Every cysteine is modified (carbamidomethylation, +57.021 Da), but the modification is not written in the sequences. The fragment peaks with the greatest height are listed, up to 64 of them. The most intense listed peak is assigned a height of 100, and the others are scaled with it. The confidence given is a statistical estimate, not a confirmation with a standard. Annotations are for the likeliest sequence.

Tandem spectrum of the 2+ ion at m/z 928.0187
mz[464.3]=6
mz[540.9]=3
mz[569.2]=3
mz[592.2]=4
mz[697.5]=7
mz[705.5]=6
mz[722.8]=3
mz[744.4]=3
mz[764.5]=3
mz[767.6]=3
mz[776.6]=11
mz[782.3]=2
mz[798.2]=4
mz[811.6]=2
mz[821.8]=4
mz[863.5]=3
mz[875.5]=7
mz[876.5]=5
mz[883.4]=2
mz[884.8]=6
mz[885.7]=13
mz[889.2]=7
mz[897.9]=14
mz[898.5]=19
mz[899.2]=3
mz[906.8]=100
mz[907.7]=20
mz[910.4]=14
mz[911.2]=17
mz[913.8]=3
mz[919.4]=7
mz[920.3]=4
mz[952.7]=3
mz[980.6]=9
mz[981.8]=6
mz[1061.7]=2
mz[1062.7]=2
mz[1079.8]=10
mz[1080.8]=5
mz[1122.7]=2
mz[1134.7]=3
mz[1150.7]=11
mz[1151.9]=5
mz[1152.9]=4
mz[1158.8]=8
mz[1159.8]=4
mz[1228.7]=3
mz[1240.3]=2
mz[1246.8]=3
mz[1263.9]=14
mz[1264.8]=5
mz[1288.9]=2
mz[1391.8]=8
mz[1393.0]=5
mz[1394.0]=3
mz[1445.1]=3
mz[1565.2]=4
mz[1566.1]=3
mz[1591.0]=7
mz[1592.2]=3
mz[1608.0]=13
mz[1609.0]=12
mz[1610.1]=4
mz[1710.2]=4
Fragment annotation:
  464.3 y4
  705.5 y6
  1158.8 y11
  697.5 b6
  980.6 b9
  1079.8 b10
  1150.7 b11
  1263.9 b12
  1391.8 b13
  1608.0 b15
  863.5 b8-H2O
  1062.7 b10-NH3
  1246.8 b12-NH3
  1591.0 b15-NH3
  952.7 a9
  776.6 y7 or b7-H2O
  981.8 b9 iso1
  1080.8 b10 iso1
  1159.8 y11 iso1
  1264.8 b12 iso1
  1393.0 b13 iso1
  1592.2 b15-NH3 iso1
  1609.0 b15 iso1
Best match: [Carbamyl]-GIVVREPSVVALQTDTK (80%)
Observed mass: 1854.023 Da

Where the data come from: The sample originates from Bacillus subtilis subsp. subtilis str. 168. Cells sonicated; optional small-protein enrichment on 8.5 nm pore styrene-divinylbenzene resin; TCEP/iodoacetamide; digestion with trypsin, Lys-C or Arg-C (RapiGest in main experiment); C18 tips; nanoLC C18 20 cm; top20 CID on Orbitrap Elite or top10 HCD on Q Exactive. Experimental condition: strain: 168 trp+; material: cells; extract: Lys-C digest; method: LTQ Orbitrap Elite, CID. The digestion used trypsin. Note that fragmentation was by CID. Expect fragment mass errors of up to 0.5 m/z.